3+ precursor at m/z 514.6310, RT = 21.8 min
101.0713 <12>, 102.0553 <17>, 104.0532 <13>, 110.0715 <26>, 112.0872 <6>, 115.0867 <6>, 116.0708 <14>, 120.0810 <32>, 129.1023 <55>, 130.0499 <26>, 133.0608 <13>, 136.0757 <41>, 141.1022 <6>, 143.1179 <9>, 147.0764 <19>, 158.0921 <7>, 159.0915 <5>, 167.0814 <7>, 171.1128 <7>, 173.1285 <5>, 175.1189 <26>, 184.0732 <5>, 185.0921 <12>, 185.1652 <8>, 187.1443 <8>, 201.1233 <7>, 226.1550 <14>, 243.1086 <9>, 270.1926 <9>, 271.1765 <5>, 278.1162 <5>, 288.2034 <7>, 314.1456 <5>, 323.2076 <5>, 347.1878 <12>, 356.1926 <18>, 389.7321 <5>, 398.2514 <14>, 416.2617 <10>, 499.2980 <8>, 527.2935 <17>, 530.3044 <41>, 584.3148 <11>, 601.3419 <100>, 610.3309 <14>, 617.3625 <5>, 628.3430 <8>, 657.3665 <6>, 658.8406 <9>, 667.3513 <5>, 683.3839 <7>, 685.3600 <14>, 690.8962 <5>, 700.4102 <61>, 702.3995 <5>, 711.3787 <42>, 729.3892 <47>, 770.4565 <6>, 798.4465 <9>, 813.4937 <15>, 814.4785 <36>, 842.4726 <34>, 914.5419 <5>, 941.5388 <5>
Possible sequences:
- RLQETTLVANQLR - firm
Molecular formula: C65H116N22O21
Calculated monoisotopic mass: 1540.8685 Da
Cleavages seen: 11 of 12
Source protein: Lysosomal alpha-mannosidase (MAN2B1, O00754)
Species: Homo sapiens
Order taken from the database: R1-L2
Fragment ions: 601.3419 (y5); 700.4102 (y6); 729.3892 (b6); 711.3787 (b6-H2O); 530.3044 (y4); 814.4785 (a7); 842.4726 (b7); 175.1189 (y1); 356.1926 (b6-H2O++); 102.0553 (imm. E); 527.2935 (b4); 813.4937 (y7); 398.2514 (b3); 610.3309 (b5-H2O); 101.0713 (imm. Q); 584.3148 (y5-NH3); 416.2617 (y3); 270.1926 (b2); 143.1179 (int VA-CO); 243.1086 (int NQ); 499.2980 (y9-H2O++); 628.3430 (b5); 683.3839 (y6-NH3); 288.2034 (y2); 171.1128 (int VA); 158.0921 (y1-NH3); 112.0872 (imm. R-NH3); 914.5419 (y8); 314.1456 (int ANQ); 941.5388 (b8); 271.1765 (y2-NH3)

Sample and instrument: Sample species: Homo sapiens. Sample details: strain: EBV-transformed B-lymphoblastoid cell line; material: cells; medium: RPMI with 10% fetal calf serum; extract: HLA-DQ bound peptides, anti-DQ affinity purification and acid elution; method: nano-LC C18, Q Exactive data-dependent acquisition, positive mode. The fragments were produced by HCD.